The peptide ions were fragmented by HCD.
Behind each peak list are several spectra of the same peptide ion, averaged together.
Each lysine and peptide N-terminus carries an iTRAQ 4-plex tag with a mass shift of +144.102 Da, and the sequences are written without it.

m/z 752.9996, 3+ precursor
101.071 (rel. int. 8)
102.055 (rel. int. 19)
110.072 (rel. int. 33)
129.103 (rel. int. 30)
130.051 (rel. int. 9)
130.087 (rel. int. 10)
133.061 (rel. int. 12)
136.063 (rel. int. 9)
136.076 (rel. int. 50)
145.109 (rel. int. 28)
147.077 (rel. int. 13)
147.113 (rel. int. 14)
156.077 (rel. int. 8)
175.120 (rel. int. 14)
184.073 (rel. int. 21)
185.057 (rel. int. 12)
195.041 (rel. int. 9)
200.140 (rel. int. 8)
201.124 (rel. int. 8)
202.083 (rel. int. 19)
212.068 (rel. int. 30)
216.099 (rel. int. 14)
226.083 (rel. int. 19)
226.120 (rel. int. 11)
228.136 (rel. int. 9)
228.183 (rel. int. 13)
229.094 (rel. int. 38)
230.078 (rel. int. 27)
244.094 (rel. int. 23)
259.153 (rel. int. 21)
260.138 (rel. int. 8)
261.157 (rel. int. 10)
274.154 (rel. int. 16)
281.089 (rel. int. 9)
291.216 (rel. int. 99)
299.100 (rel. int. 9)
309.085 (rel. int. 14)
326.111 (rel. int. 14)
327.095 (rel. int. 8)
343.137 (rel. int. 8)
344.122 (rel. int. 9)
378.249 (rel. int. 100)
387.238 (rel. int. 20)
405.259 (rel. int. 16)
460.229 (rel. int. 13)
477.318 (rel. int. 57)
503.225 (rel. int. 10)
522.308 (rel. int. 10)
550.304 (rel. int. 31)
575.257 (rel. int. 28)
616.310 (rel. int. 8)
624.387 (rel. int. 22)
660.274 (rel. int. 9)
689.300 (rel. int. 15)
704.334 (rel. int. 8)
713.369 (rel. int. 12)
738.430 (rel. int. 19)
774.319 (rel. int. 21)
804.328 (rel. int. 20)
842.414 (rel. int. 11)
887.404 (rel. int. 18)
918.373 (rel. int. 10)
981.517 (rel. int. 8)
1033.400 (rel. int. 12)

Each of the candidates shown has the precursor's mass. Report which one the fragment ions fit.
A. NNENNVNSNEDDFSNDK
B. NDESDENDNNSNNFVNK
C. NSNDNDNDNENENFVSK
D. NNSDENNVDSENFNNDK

C, that is, NSNDNDNDNENENFVSK. Matched b and y ion counts: 2 for A, 4 for B, 13 for C and 4 for D.

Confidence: 0.99
Fragment annotation: 102.055 (imm. E) | 145.109 (intact tag) | 259.153 (b1+) | 291.216 (y1+) | 344.122 (int(NDN)) | 378.249 (y2+) | 460.229 (b3+) | 477.318 (y3+) | 575.257 (b4+) | 624.387 (y4+) | 689.300 (b5+) | 738.430 (y5+) | 804.328 (b6+) | 918.373 (b7+) | 981.517 (y7+) | 1033.400 (b8+)